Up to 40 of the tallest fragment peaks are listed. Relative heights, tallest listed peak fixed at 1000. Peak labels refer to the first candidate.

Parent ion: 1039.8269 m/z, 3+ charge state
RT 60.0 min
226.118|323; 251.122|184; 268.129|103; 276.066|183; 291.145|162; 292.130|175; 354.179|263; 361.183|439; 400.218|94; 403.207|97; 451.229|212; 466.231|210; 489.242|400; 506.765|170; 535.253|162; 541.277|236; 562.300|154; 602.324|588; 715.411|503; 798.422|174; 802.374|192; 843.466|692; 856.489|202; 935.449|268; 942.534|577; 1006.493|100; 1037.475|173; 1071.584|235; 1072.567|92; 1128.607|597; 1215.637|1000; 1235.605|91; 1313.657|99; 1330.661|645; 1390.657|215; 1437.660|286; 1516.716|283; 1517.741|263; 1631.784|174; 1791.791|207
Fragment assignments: 226.118 = internal PQ, 276.066 = internal C[+57.0215]D, 291.145 = b(3)-H2O, 292.130 = b(3)-NH3, 354.179 = internal PQQ, 361.183 = y(3), 451.229 = internal PPQQ, 489.242 = y(4), 562.300 = internal PLHVD, 602.324 = y(5), 715.411 = y(6), 843.466 = y(7), 942.534 = y(8), 1071.584 = y(9), 1128.607 = y(10), 1215.637 = y(11), 1313.657 = y(12)-NH3, 1330.661 = y(12), 1516.716 = y(13), 1631.784 = y(14), 1791.791 = y(15)
Assignment: NPPQQPLHVDSIC[+57.0215]DWDSGEVQLLQGER
Est. probability: 0.99
Mods: carbamidomethylation on C13
Backbone bonds with an ion: 13 of 26
Protein match: Envoplakin (EVPL, Q92817)
Location: 410-436
Organism: Homo sapiens
Precursor neutral mass: 3116.459 Da

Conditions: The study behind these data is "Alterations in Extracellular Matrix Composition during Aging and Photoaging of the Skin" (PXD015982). Sample organism: Homo sapiens. The sample: material: skin, forearm (sun-exposed). The protease here was trypsin. The experiment used LTQ Orbitrap Velos as its mass spectrometer.